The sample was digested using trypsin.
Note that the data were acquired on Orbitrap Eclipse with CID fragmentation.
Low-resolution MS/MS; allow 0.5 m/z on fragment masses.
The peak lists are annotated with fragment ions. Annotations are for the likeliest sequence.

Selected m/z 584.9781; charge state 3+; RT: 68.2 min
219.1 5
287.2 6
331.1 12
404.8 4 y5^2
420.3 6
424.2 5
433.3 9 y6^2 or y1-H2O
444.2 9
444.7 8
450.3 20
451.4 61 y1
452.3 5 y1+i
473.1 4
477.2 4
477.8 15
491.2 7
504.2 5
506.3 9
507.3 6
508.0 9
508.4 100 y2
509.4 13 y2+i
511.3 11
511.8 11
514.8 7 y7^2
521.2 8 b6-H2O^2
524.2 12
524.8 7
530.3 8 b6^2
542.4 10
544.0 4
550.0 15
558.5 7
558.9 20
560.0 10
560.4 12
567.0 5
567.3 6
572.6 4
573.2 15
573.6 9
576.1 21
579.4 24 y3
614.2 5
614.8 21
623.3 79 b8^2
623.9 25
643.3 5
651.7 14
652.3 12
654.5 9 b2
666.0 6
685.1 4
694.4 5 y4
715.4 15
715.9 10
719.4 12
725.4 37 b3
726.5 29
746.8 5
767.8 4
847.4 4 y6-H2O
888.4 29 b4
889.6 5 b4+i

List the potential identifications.
[TMTpro]-WYAYGNDAGK[TMTpro]
Reliability: 99%
Other candidates: nothing close

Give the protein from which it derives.
Putative secreted protease (KY5_3060c, A0A291Q939), residues 321 to 330.

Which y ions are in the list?
y1, y2, y3, y4, y5 and y7.